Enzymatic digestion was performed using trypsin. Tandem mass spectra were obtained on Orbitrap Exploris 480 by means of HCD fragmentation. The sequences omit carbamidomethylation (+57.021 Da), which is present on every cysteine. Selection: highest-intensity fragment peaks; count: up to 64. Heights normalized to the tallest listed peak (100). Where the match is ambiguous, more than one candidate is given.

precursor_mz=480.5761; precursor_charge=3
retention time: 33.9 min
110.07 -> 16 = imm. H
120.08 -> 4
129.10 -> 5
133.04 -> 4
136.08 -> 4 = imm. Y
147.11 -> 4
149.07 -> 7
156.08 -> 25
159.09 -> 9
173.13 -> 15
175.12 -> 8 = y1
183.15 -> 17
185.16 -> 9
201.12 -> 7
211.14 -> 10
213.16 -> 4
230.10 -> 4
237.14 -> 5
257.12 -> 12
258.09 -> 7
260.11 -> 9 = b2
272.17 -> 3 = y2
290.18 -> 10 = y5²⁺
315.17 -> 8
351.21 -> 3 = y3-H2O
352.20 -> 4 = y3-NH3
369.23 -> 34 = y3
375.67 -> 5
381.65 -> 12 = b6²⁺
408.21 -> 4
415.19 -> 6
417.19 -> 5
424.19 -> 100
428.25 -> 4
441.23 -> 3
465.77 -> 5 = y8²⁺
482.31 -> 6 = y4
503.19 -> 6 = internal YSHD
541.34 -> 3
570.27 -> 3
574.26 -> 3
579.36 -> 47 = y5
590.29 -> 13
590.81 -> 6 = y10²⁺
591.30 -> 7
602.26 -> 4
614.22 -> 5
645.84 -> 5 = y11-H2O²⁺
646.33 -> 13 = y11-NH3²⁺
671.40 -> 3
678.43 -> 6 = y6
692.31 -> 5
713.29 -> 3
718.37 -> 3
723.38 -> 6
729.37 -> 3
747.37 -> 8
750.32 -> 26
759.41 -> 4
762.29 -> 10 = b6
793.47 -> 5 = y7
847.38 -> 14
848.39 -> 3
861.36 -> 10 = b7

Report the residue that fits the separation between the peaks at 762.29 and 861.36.
It works out to 99.07, which fits valine (V) (residue mass 99.07).

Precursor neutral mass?
In daltons, 1438.706, from (m/z − 1.00728) × 3.

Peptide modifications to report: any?
Nope.

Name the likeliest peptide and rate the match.
MQYSHDVPLPPR
Estimated probability: 0.99
Could also be: none

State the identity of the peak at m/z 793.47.
The peak at m/z 793.47 is assigned to y7, which represents the last 7 residues (DVPLPPR), charge 1+.